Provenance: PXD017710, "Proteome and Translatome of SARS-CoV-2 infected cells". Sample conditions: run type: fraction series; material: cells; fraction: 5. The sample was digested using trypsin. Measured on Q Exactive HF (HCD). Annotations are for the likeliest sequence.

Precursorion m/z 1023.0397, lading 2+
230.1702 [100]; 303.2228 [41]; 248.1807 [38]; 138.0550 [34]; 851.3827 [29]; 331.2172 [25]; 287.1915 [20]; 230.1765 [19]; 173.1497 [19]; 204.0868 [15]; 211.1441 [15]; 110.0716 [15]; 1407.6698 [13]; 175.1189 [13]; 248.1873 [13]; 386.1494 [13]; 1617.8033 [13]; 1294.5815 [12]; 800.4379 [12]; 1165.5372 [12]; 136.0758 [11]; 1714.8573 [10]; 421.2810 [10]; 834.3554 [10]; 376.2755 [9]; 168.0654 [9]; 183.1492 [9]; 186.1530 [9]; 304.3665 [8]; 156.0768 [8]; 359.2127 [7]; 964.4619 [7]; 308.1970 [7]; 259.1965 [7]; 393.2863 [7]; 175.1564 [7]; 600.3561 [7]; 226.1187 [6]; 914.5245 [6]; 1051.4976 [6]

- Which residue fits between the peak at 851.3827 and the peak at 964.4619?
  The spacing comes out at 113.0792. That corresponds to leucine or isoleucine (L/I), residue mass 113.0841.

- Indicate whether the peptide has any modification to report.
  Yes. Reportable: a TMT 6/10/11-plex tag on the N-terminus and carbamidomethylation on C12.

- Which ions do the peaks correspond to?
  y1 +R (175.1189); y6 (851.3827); y7 +L (964.4619); y8 +S (1051.4976); y9 +N (1165.5372); y10 +E (1294.5815); y11 +L (1407.6698); y13 +PL (1617.8033); y14 +P (1714.8573); b1 +[+229.1629]-T (331.2172); y6-NH3 (834.3554); a1 (303.2228); internal PPL (308.1970); internal PQC[+57.0215] (386.1494); internal PPLL (421.2810); immonium Y (136.0758); cleaved tag (230.1702)

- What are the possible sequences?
  [+229.1629]-TPPLLENSLPQC[+57.0215]YQR
Chance of being right: 0.99

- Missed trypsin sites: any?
  No missed sites.